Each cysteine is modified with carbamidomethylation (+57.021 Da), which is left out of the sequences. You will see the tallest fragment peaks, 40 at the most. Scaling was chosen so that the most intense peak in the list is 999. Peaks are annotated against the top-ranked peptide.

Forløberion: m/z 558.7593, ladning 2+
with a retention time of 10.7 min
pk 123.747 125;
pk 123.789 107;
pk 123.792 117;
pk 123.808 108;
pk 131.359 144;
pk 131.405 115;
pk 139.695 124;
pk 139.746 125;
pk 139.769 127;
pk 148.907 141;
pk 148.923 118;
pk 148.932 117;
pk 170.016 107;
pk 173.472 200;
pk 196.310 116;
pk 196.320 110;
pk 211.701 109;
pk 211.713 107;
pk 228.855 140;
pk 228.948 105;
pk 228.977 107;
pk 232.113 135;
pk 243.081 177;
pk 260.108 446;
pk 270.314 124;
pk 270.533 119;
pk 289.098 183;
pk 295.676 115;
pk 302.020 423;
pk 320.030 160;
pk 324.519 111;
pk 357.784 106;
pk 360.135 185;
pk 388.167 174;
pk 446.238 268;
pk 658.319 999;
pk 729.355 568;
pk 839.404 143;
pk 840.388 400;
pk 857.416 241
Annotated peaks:
y4+: 446.238
y6+: 658.319
y7+: 729.355
y8+: 857.416
b2+: 260.108
b3+: 388.167
y8-H2O+: 839.404
y8-NH3+: 840.388
a2+: 232.113
internal CQ: 289.098
internal CQA: 360.135
What it could be:
  VCQAPDGNQK, 90%
Modifications: only the fixed ones; Precursor error: +1.0 ppm; Intensity explained: 49%; Organism: Kuenenia stuttgartiensis; Neutral mass: 1115.504 Da

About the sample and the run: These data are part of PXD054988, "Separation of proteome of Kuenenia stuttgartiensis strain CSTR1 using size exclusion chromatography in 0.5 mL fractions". Taxonomy: Candidatus Kuenenia stuttgartensis. Sample conditions: run type: fraction series; strain: CSTR1; material: cell extract; extract: size exclusion fraction F4 (0.5 mL); fraction: F4. The peptides result from digestion with trypsin. Mass spectrometer Orbitrap Fusion, fragmentation HCD.